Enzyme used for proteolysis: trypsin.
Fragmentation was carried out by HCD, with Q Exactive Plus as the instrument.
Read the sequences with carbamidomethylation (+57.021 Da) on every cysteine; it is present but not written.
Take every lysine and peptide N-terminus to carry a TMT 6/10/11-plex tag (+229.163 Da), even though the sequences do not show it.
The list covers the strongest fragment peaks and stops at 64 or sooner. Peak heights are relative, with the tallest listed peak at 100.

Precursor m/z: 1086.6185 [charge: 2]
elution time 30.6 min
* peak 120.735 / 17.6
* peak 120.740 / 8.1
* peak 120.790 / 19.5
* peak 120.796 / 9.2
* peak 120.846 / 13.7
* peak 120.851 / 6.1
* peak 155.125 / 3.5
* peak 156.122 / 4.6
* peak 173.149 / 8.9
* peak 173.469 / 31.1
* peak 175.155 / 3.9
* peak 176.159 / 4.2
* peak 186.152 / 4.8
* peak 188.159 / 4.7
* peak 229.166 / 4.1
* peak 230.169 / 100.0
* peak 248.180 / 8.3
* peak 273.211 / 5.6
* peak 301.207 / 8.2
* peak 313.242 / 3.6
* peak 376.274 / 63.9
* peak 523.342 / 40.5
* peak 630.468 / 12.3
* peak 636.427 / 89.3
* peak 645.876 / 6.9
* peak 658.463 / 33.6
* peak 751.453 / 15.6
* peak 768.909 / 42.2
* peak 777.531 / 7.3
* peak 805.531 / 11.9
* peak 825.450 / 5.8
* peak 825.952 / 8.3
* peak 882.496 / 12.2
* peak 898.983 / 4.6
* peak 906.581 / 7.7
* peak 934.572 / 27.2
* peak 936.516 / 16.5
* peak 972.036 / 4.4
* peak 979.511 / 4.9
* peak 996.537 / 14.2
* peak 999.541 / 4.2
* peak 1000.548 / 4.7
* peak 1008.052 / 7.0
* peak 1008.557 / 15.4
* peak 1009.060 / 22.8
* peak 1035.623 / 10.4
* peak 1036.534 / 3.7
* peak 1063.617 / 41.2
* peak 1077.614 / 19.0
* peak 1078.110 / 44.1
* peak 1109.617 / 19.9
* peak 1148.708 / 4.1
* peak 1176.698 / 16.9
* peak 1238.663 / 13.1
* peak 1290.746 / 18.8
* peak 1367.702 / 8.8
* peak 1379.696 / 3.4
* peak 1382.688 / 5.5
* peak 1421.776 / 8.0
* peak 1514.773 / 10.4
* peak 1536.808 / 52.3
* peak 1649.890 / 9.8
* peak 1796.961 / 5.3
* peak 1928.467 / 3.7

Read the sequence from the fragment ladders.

Neutral precursor mass: 2171.222 Da, from m/z 1086.6185 at charge 2+.

y series, C-terminal end first, starting from the mass of water plus a proton (19.018):
y1 376.274: +357.256 = K(+229.16)
y2 523.342: +147.068 = F
y3 636.427: +113.085 = L/I
y4 751.453: +115.026 = D
y5 882.496: +131.043 = M
y6 996.537: +114.041 = N
y7 1109.617: +113.080 = L/I
y8 1238.663: +129.046 = E
y9 1367.702: +129.039 = E
y10 1514.773: +147.071 = F
From the end of the y ladder to the whole peptide (MH+): 657.46 = maybe A + K(+229.16), after taking off the terminal +229.16; order not shown

From the N-terminus, the b series, with one proton (1.007) as its origin:
b1 301.207: +300.200 = A with the terminal +229.16
b2 658.463: +357.256 = K(+229.16)
b3 805.531: +147.068 = F
b4 934.572: +129.041 = E
b5 1063.617: +129.045 = E
b6 1176.698: +113.081 = L/I
b7 1290.746: +114.048 = N
b8 1421.776: +131.030 = M
b9 1536.808: +115.032 = D
b10 1649.890: +113.082 = L/I
b11 1796.961: +147.071 = F
How far from the last b ion to MH+ minus water? 357.26 = K(+229.16)

The spectrum is assigned to AKFEELNMDLFK, calculated mass 2171.227 Da. Telling L from I takes more than these masses.

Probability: 0.99
Matched peaks: 230.169 whole tag | 273.211 a1 | 301.207 b1 | 376.274 y1 | 523.342 y2 | 630.468 a2 | 636.427 y3 | 645.876 b7++ | 658.463 b2 | 751.453 y4 | 768.909 b9++ | 777.531 a3 | 805.531 b3 | 825.450 b10++ | 825.952 b10++ iso1 | 882.496 y5 | 898.983 b11++ | 906.581 a4 | 934.572 b4 | 936.516 y11++ | 979.511 y6-NH3 | 996.537 y6 | 1035.623 a5 | 1063.617 b5 | 1077.614 prec-H2O++ | 1078.110 prec-NH3++ | 1109.617 y7 | 1148.708 a6 | 1176.698 b6 | 1238.663 y8 | 1290.746 b7 | 1367.702 y9 | 1421.776 b8 | 1514.773 y10 | 1536.808 b9 | 1649.890 b10 | 1796.961 b11